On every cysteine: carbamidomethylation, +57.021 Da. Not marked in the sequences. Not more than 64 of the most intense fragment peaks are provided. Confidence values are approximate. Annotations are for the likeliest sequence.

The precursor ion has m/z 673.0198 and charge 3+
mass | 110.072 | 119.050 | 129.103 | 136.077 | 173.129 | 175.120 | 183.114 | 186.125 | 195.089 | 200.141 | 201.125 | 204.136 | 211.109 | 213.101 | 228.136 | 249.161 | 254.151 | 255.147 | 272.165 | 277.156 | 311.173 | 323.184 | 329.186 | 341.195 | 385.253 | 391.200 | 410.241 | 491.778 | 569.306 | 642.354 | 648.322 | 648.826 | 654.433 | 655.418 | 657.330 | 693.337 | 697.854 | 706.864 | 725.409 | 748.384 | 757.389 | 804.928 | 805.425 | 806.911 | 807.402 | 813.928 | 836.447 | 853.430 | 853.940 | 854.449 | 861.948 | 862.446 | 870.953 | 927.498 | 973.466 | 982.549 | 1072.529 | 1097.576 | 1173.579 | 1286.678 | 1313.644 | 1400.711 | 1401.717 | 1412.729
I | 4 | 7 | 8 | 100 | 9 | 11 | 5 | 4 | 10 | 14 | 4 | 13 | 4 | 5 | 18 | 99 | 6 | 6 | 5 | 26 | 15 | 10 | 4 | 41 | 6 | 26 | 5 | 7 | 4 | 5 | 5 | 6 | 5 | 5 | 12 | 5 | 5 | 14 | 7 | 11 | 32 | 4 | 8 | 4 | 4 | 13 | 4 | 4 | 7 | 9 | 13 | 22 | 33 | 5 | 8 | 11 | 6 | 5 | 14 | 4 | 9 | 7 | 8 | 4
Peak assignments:
* 204.136 = y2 +GK
* 341.195 = y3 +H
* 569.306 = y5 +LD
* 725.409 = y6 +R
* 854.449 = y7 +E
* 982.549 = y8 +K
* 491.778 = y8++
* 1097.576 = y9 +D
* 1313.644 = y11 +SE
* 657.330 = y11++
* 1412.729 = y12 +V
* 706.864 = y12++
* 757.389 = y13++ +T
* 813.928 = y14++ +L
* 870.953 = y15++ +N
* 927.498 = y16++ +L
* 277.156 = b2 +YL
* 391.200 = b3 +N
* 129.103 = y1-H2O
* 186.125 = y2-H2O
* 323.184 = y3-H2O
* 836.447 = y7-H2O
* 648.322 = y11-H2O++
* 697.854 = y12-H2O++
* 748.384 = y13-H2O++
* 804.928 = y14-H2O++
* 805.425 = y14-NH3++
* 861.948 = y15-H2O++
* 862.446 = y15-NH3++
* 249.161 = a2
* 173.129 = int. TV-CO
* 183.114 = int. TV-H2O
* 195.089 = int. HG
* 200.141 = int. LN-CO
* 201.125 = int. TV
* 228.136 = int. LN
* 311.173 = int. NLT-H2O
* 329.186 = int. NLT
* 110.072 = imm. H
* 136.077 = imm. Y
* 648.826 = y11-H2O++ iso1
First choice: YLNLTVSEDKERLDHGK (confidence 99%)
PTMs: none; Molecular formula: C87H141N25O30; Calculated mass: 2016.0276 Da; Mass error: +4.9 ppm; Species: Homo sapiens

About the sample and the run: Sample source (organism): Homo sapiens. The digest was prepared with trypsin. Which fragmentation method? HCD.